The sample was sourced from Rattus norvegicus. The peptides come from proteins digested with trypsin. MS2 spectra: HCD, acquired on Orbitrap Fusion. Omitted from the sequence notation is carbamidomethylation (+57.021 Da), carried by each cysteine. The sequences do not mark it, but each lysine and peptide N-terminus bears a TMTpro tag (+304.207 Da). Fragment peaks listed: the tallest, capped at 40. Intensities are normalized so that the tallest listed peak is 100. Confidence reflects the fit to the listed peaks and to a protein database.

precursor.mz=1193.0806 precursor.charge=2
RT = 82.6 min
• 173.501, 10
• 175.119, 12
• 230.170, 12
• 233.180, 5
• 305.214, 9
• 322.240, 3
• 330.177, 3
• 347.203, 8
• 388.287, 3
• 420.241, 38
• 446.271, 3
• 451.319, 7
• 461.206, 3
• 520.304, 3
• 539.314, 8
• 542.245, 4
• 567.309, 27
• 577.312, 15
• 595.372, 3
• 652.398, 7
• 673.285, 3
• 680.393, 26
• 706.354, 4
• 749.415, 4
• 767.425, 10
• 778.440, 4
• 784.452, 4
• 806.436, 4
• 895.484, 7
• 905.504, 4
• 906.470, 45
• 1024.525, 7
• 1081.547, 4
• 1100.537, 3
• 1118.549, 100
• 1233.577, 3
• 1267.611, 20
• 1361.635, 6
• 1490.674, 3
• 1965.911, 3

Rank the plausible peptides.
DFLSQEGADPDSIEMVATR (99%)

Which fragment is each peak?
m/z 175.119: y1
m/z 347.203: y3
m/z 446.271: y4
m/z 577.312: y5
m/z 706.354: y6
m/z 906.470: y8
m/z 1118.549: y10
m/z 1233.577: y11
m/z 1361.635: y13
m/z 1490.674: y14
m/z 1965.911: y18
m/z 420.241: b1
m/z 567.309: b2
m/z 680.393: b3
m/z 767.425: b4
m/z 895.484: b5
m/z 1024.525: b6
m/z 1081.547: b7
m/z 1267.611: b9
m/z 330.177: y3-17
m/z 1100.537: y10-18
m/z 749.415: b4-18
m/z 539.314: a2
m/z 652.398: a3
m/z 461.206: int(SIEM)
m/z 542.245: int(PDSIE)
m/z 673.285: int(PDSIEM)
m/z 305.214: intact tag

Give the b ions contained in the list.
b1, b2, b3, b4, b5, b6, b7 and b9.

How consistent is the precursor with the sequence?
The calculated m/z equals 1193.0818; accordingly, the error equals -1.0 ppm.

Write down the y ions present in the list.
y1, y3, y4, y5, y6, y8, y10, y11, y13, y14 and y18.

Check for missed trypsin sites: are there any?
Missed sites: 0.